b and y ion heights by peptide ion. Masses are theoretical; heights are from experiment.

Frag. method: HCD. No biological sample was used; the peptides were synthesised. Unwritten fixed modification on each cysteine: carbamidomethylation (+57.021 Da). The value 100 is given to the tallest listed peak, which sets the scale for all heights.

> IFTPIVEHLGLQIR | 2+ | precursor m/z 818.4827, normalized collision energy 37
175.119 19 y1+
261.160 66 b2+
288.203 6 y2+
362.207 10 b3+
416.262 9 y3+
418.759 20 y7++
459.260 2 b4+
483.280 6 y8++
529.346 7 y4+
532.814 17 y9++
586.367 75 y5+
589.356 6 y10++
637.883 33 y11++
688.406 8 y12++
699.451 57 y6+
836.510 100 y7+
965.553 88 y8+
1064.621 81 y9+
1177.705 25 y10+
1274.758 100 y11+
1375.806 13 y12+
1522.874 2 y13+

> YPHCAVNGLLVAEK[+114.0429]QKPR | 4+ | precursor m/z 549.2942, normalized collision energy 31
175.119 3 y1+
261.123 1 b2+
272.172 19 y2+
315.129 3 b5++
357.209 2 y8+++
364.663 2 b6++
385.735 7 y5++
394.903 4 y9+++
398.182 2 b3+
400.267 6 y3+
421.684 2 b7++
450.195 8 b8++
450.257 12 y6++
485.775 78 y7++
506.737 1 b9++
528.325 7 y4+
535.309 100 y8++
556.284 1 b14+++
558.213 2 b4+
591.851 96 y9++
598.970 1 b15+++
629.250 13 b5+
645.351 2 y16+++
648.393 8 y10++
676.904 14 y11++
728.318 10 b6+
733.926 14 y12++
770.463 6 y5+
842.361 3 b7+
970.543 16 y7+
1012.467 11 b9+
1069.611 3 y8+
1125.551 2 b10+
1182.695 1 y9+

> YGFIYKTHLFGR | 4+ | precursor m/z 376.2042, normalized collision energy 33
175.119 18 y1+
221.092 7 b2+
232.140 21 y2+
246.650 2 y4++
315.180 25 y5++
341.191 3 y8+++
365.703 22 y6++
368.160 8 b3+
375.203 3 b9+++
378.885 7 y9+++
379.209 78 y3+
424.225 2 b10+++
429.751 45 y7++
492.293 62 y4+
511.283 66 y8++
567.825 21 y9++
629.352 60 y5+
730.399 100 y6+
858.494 23 y7+
1021.558 7 y8+

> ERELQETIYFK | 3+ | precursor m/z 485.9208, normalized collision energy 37
147.113 67 y1+
285.668 3 y4++
286.151 27 b2+
294.181 100 y2+
415.194 80 b3+
457.245 89 y3+
528.278 84 b4+
570.329 29 y4+
656.336 43 b5+
671.376 26 y5+
785.379 16 b6+
800.419 14 y6+
886.427 4 b7+
928.477 3 y7+

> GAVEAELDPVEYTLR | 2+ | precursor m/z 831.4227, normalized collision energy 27
129.066 1 b2+
175.119 4 y1+
228.134 27 b3+
288.203 3 y2+
357.177 18 b4+
389.251 8 y3+
428.214 17 b5+
439.243 4 y7++
552.314 13 y4+
557.257 23 b6+
653.338 1 y11++
670.341 11 b7+
681.357 8 y5+
780.425 2 y6+
785.368 8 b8+
877.478 100 y7+
981.489 1 b10+
992.505 56 y8+
1105.589 34 y9+
1234.631 26 y10+
1305.668 22 y11+
1434.711 8 y12+